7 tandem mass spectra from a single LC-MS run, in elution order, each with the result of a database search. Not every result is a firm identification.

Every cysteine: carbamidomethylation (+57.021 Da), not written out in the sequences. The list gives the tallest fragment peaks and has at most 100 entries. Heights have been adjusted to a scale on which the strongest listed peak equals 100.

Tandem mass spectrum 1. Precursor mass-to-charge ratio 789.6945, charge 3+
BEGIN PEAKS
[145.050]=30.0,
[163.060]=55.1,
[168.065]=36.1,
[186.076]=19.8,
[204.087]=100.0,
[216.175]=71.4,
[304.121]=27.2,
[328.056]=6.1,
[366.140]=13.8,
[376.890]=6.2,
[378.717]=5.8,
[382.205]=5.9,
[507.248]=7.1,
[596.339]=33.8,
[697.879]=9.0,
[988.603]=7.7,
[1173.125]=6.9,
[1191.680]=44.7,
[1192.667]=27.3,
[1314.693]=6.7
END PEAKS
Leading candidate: unknown
Precursor neutral mass: 2366.062 Da

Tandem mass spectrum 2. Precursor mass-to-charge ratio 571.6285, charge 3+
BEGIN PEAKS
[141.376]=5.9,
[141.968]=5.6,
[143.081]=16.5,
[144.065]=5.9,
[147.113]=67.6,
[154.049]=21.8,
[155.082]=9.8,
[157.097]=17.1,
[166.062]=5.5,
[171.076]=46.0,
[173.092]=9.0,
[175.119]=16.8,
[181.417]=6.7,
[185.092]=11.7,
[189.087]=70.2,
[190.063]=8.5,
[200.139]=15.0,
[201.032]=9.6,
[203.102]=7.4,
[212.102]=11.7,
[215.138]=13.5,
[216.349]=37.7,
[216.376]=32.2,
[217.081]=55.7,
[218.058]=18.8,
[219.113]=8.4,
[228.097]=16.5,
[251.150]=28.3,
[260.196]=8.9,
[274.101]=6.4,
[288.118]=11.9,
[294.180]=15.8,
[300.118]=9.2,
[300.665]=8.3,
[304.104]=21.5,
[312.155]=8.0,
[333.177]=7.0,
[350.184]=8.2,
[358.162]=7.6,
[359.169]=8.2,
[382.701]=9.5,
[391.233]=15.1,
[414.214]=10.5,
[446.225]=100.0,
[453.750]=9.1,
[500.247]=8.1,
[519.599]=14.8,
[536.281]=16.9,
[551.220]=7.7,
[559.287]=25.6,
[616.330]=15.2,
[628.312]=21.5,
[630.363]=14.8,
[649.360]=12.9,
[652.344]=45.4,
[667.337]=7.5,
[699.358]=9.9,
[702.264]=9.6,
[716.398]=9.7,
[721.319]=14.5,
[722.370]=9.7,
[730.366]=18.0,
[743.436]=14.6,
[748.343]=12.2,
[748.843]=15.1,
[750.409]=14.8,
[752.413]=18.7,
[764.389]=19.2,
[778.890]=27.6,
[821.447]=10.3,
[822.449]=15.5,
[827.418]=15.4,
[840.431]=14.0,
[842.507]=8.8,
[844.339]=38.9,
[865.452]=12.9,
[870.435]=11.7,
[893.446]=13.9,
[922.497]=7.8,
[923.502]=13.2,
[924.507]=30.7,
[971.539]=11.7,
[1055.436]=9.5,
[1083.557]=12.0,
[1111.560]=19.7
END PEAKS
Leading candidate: GVP[Oxidation]GFRGPAGANGLP[Oxidation]GEK
Chance of being right: 0.40
Precursor neutral mass: 1711.864 Da
Annotation: y1 at 147.113, b2 at 157.097, y3 at 333.177, y4 at 446.225, y16^3 at 519.599, y6 at 616.330, y15^2 at 722.370, y7 at 730.366, y16^2 at 778.890

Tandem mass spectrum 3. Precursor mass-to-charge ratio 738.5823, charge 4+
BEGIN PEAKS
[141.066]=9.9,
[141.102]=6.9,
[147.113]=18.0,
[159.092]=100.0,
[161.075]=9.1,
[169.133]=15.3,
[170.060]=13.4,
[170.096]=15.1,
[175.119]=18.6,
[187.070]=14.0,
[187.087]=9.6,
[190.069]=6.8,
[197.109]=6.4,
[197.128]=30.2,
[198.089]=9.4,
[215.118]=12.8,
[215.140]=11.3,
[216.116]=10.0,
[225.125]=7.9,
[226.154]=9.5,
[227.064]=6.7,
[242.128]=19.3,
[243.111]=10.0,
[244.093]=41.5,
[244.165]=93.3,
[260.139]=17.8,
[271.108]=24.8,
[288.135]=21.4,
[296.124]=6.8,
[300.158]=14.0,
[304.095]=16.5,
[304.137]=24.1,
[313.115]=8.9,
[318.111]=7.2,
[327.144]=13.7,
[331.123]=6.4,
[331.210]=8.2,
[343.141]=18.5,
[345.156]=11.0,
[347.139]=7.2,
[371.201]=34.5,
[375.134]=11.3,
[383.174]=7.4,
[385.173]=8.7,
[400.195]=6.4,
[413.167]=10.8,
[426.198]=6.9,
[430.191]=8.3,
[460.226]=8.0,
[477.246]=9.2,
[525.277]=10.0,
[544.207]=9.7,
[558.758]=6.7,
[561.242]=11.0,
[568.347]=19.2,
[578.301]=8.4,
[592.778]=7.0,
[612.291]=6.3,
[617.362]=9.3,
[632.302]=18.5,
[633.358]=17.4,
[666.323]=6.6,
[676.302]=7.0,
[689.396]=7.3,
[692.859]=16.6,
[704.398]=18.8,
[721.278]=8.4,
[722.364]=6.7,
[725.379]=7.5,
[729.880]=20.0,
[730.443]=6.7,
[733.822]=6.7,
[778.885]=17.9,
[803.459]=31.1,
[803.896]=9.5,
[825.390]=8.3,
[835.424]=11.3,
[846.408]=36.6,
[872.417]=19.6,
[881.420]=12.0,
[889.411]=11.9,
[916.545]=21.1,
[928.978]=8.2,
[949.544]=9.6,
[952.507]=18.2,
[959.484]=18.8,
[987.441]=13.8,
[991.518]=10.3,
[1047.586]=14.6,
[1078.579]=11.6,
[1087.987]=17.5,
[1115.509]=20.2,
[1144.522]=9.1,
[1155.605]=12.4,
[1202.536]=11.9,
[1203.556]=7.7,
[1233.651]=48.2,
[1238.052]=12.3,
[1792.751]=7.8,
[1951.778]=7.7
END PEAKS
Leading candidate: WTGMGELNSDDHYIYYCGQQSLRR with an M+2 precursor
Chance of being right: 0.90
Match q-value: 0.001
Precursor neutral mass: 2950.300 Da (M+2 peak)
Annotation: immonium W at 159.092, y1 at 175.119, a2 at 260.139, b2 at 288.135, b3-H2O at 327.144, b3 at 345.156, y11^2 at 722.364, p-NH3^4 at 733.822, y12^2 at 803.896, y20^3 at 825.390, y13^2 at 872.417, y15^2 at 987.441, y17^2 at 1087.987, y18^2 at 1144.522

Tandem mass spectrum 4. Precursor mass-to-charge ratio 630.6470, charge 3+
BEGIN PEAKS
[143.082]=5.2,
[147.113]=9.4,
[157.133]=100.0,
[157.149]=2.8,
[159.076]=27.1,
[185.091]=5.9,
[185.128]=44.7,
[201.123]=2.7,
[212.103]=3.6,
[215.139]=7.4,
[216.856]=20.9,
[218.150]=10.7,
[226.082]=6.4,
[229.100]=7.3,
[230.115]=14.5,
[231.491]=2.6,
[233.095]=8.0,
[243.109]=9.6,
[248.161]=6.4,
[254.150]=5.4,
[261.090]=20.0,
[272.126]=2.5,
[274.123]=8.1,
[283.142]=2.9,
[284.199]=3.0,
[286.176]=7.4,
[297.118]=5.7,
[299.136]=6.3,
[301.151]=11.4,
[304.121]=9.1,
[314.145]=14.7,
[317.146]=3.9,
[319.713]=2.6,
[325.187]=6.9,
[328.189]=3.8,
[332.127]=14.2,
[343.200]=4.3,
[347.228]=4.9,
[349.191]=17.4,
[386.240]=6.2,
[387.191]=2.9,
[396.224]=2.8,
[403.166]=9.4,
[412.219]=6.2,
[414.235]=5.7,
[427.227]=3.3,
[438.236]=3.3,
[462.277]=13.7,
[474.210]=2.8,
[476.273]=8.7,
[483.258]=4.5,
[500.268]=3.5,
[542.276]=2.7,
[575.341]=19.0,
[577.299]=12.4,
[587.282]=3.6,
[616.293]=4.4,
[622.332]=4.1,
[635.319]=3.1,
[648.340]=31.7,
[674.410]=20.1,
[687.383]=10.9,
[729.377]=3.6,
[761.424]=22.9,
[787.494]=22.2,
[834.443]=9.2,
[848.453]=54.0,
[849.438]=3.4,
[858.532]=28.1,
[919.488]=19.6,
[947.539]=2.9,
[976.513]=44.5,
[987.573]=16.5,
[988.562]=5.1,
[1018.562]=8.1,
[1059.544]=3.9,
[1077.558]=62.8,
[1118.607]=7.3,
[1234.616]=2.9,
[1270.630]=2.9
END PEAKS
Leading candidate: LNGSAKPQGSGNEADLMAK with an M+2 precursor
Chance of being right: 0.85
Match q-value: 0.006
Species: Bos taurus
Precursor neutral mass: 1888.919 Da (M+2 peak)
Annotation: y1 at 147.113, y2-NH3 at 201.123, y2 at 218.150, y3 at 349.191, b9^2 at 427.227, y4 at 462.277, y5 at 577.299, y6 at 648.340

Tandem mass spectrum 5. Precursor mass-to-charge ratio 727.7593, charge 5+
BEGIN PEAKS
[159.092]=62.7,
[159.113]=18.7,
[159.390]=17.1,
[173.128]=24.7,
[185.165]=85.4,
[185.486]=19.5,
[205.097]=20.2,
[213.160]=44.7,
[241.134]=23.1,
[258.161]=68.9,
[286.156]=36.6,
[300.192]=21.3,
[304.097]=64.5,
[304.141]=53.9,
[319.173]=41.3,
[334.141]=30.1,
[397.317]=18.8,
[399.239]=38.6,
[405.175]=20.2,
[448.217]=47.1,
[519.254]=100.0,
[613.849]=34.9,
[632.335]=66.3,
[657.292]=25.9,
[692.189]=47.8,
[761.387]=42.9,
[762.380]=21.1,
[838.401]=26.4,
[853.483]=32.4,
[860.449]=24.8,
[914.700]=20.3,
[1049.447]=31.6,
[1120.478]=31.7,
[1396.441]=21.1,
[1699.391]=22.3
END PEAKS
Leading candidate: LVWVPSELHGFEAAALRHEGDEEAEVELAESGR with an M+2 precursor
Chance of being right: 0.90
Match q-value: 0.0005
Species: Bos taurus
Precursor neutral mass: 3633.760 Da (M+2 peak)
Annotation: immonium W at 159.092, a2 at 185.165, internal-GF at 205.097, b2 at 213.160, internal-VW-CO at 258.161, internal-VW at 286.156, y3 at 319.173, internal-GFE at 334.141, b3 at 399.239, internal-GFEA at 405.175, y4 at 448.217, y5 at 519.254, y6 at 632.335, y7 at 761.387, y8 at 860.449

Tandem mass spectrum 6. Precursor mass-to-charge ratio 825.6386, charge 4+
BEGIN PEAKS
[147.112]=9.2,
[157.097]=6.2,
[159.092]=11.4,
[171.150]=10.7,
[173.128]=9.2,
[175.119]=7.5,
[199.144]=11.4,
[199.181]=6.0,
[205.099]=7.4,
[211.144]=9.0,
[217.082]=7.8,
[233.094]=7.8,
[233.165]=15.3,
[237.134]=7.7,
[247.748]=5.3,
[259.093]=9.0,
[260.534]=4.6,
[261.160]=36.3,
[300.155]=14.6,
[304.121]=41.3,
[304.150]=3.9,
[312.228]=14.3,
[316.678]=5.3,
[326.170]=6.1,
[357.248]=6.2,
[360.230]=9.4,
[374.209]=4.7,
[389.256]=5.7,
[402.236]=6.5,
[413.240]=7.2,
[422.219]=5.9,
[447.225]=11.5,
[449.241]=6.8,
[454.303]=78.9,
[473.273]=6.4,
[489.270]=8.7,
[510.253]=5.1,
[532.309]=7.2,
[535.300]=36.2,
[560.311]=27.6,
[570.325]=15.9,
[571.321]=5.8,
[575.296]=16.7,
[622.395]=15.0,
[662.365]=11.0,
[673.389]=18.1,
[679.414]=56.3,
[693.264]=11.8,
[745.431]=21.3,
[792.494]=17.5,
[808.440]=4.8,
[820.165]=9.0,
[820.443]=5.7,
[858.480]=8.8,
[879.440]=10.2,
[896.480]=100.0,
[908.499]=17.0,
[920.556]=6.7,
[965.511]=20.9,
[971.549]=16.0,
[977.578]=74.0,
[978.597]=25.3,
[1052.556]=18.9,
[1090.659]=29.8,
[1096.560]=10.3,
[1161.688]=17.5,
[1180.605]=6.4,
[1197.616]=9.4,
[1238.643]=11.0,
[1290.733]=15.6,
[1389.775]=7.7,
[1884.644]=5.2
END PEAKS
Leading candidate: VHGQLPLYGMTMEESEEEWGVPHCLTLR with an M+1 precursor
Chance of being right: 0.99
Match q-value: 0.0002
Species: Bos taurus
Precursor neutral mass: 3298.525 Da (M+1 peak)
Annotation: immonium W at 159.092, y1 at 175.119, b2 at 237.134, b6^2 at 316.678, internal-PLY at 374.209, y3 at 389.256, b4 at 422.219, y8-H2O^2 at 489.270, b5 at 535.300, y5 at 662.365, b7 at 745.431, y7-NH3 at 879.440, y7 at 896.480, b8 at 908.499, b9 at 965.511, y9 at 1052.556, b10 at 1096.560, b11-NH3 at 1180.605, b11 at 1197.616, y10 at 1238.643

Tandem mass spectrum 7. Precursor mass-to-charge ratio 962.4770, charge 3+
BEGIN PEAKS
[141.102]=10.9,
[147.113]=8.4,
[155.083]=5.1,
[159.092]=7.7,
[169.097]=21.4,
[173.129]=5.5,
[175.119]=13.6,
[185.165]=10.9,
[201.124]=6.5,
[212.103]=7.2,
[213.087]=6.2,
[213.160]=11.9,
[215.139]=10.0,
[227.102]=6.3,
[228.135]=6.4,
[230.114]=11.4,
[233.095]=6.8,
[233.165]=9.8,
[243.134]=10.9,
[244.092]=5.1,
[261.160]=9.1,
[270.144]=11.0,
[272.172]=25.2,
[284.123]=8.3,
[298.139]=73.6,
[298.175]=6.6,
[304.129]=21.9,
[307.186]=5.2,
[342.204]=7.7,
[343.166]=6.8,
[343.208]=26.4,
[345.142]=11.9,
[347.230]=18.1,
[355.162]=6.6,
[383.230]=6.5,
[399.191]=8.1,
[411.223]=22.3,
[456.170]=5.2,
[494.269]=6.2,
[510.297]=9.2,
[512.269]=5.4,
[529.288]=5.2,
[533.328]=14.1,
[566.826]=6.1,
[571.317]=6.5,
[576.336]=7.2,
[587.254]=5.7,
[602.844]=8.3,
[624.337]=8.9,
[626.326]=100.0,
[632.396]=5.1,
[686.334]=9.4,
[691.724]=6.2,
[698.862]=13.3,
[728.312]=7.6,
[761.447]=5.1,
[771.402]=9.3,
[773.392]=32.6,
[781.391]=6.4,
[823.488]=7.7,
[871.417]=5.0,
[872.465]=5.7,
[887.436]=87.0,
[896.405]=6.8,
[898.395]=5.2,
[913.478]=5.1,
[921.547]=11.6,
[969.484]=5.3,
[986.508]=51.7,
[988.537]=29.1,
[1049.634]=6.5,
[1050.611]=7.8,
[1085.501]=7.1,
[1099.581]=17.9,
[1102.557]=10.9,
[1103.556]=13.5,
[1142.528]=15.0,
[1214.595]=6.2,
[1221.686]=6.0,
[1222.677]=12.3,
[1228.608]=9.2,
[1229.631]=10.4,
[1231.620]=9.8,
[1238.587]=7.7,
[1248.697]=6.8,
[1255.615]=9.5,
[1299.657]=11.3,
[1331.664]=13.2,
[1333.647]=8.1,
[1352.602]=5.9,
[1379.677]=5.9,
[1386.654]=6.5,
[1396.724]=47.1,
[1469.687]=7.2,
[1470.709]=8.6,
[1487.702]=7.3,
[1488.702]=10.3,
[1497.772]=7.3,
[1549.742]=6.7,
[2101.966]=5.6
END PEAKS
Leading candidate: VLETQDLNGDGLMTPAELVNFPGEAPR with an M+2 precursor
Chance of being right: 0.99
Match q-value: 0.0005
Species: Bos taurus
Precursor neutral mass: 2884.409 Da (M+2 peak)
Annotation: internal-PA-CO at 141.102, internal-PG at 155.083, internal-PA at 169.097, y1 at 175.119, a2 at 185.165, internal-TQ-H2O at 212.103, b2 at 213.160, internal-LE-CO at 215.139, internal-LN at 228.135, internal-TQ at 230.114, internal-MT at 233.095, internal-LE at 243.134, internal-QD at 244.092, internal-TPA at 270.144, y2 at 272.172, internal-PGE at 284.123, internal-PAE at 298.139, b3 at 342.204, y3 at 343.208, internal-TQD at 345.142, internal-PGEA at 355.162, internal-PAEL at 411.223, b5 at 571.317, internal-PAELVN at 624.337, y6 at 626.326, b6 at 686.334, y13^2 at 698.862, y7 at 773.392, y8 at 887.436, y9-NH3 at 969.484, y9 at 986.508, b10 at 1085.501, y10 at 1099.581, b11 at 1142.528, b12-NH3 at 1238.587, b12 at 1255.615, y12 at 1299.657, y13-NH3 at 1379.677, b13 at 1386.654, y13 at 1396.724, b14-H2O at 1469.687, b14 at 1487.702, b14 13C at 1488.702, y14 at 1497.772

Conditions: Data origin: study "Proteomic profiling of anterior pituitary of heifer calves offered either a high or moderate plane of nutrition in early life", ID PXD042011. The sample was taken from Bos taurus. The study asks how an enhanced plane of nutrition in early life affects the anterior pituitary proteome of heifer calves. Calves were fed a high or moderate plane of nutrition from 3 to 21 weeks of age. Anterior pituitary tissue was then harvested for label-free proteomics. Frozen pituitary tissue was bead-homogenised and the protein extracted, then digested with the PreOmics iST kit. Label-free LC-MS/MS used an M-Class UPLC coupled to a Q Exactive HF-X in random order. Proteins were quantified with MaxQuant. The proteins underwent trypsin digestion. The peptide ions were fragmented by HCD.